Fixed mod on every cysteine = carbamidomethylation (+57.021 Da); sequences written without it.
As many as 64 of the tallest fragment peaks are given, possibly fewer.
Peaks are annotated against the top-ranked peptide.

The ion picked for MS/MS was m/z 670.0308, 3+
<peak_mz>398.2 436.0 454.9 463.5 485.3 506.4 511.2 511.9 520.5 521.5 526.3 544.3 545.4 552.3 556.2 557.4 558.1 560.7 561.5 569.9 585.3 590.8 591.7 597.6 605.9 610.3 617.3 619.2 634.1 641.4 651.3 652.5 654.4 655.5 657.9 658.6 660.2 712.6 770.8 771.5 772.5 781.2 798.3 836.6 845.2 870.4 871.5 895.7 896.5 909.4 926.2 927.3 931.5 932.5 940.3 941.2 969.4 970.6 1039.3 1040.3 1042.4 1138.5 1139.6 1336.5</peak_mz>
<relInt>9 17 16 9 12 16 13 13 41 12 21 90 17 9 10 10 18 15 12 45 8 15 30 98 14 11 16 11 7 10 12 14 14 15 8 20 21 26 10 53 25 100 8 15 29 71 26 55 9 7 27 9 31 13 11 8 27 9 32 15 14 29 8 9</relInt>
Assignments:
544.3 → y5
771.5 → y7
870.4 → y8
436.0 → y8++
969.4 → y9
485.3 → y9++
605.9 → y12++
655.5 → y13++
712.6 → y14++
845.2 → y16++
895.7 → y17++
597.6 → y17+++
585.3 → b5
798.3 → b7
926.2 → b9
463.5 → b9++
1039.3 → b10
520.5 → b10++
1138.5 → b11
569.9 → b11++
619.2 → b12++
1336.5 → b13
931.5 → b18++
909.4 → b9-NH3
511.2 → b10-H2O++
610.3 → b12-H2O++
781.2 → y15++ or b15++
545.4 → y5 isotope
772.5 → y7 isotope
871.5 → y8 isotope
927.3 → b9 isotope
970.6 → y9 isotope
1040.3 → b10 isotope
1139.6 → b11 isotope
Possible peptides:
  SMTQHNVGALVVVKPGQDK, 0.99
Calculated mass: 2007.0571 Da
Precursor mass error: +6.7 ppm
Cleavages seen: 12 of 18
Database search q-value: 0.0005
Precursor neutral mass: 2007.071 Da

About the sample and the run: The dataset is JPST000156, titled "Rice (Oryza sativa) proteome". Organism of origin: Oryza sativa. Sample details: material: undifferentiated cultured cells; extract: tryptic digest; fraction: IEF fraction 5. Proteins were subjected to digestion with trypsin. Run on LTQ Orbitrap. Fragments were measured at unit resolution, so match them within 0.5 m/z.